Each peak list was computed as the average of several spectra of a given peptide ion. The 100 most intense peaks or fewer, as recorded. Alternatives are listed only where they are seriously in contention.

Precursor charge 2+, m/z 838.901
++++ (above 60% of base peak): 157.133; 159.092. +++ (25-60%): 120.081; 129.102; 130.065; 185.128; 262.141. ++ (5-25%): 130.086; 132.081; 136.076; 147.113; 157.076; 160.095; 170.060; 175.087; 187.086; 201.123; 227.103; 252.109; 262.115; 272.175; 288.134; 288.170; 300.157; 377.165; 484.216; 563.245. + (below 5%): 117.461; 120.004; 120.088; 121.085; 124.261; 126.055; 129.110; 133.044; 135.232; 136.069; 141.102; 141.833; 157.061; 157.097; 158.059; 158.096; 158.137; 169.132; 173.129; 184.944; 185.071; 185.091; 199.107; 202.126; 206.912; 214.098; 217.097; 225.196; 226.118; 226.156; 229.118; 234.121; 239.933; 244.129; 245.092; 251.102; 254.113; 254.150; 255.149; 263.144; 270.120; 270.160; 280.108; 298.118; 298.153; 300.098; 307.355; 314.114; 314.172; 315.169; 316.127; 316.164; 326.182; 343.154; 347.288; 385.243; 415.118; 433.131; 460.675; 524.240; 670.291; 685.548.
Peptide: ALEW[Oxidation]LADIWWDDK
How sure: 0.50
Other candidates: ALEWLADIW[Oxidation]WDDK (confidence 0.45)
These differ only in where the modification sits.
Peak identities (best match): y1 (147.113), y2 (262.141), y3 (377.165), y4 (563.245), b2 (185.128), b3 (314.172), y1-H2O (129.102), y1-NH3 (130.086), y2-H2O (244.129), a2 (157.133), internal DI-CO (201.123), internal DI (229.118), internal W[Oxidation]L-CO (288.170), internal LAD (300.157), internal W[Oxidation]L (316.164), W immonium (159.092), a2 iso1 (158.137), W immonium iso1 (160.095), internal DI-CO iso1 (202.126), y2 iso1 (263.144)

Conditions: Ions fragmented via HCD.